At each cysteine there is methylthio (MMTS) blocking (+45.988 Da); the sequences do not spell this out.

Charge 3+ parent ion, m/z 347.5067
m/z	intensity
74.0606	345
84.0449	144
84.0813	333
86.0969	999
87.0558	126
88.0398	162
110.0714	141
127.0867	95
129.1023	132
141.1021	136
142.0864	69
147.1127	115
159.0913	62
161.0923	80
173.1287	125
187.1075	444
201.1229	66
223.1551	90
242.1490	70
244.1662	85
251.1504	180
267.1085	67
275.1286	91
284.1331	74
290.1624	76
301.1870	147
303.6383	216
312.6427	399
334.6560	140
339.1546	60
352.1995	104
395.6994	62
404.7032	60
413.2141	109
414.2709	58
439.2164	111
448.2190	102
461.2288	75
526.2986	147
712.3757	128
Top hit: TNGFFTPEK, probability 0.80 / none of these, probability 0.20
Neutral mass: 1039.498 Da
Ions assigned:
187.1075 → y3^2
74.0606 → y1^2
84.0813 → imm K-17
84.0449 → imm E-18
129.1023 → y1-18
87.0558 → imm N
147.1127 → y1
413.2141 → y7^2
461.2288 → y8-18^2
404.7032 → y7-17^2

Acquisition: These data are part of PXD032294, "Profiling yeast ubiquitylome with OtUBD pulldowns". Material from Saccharomyces cerevisiae was analysed. Recorded for this sample: material: whole cell lysate, affinity pulldown eluate; medium: YPD; time: mid-exponential phase. Protease: trypsin. Instrument of acquisition: Q Exactive.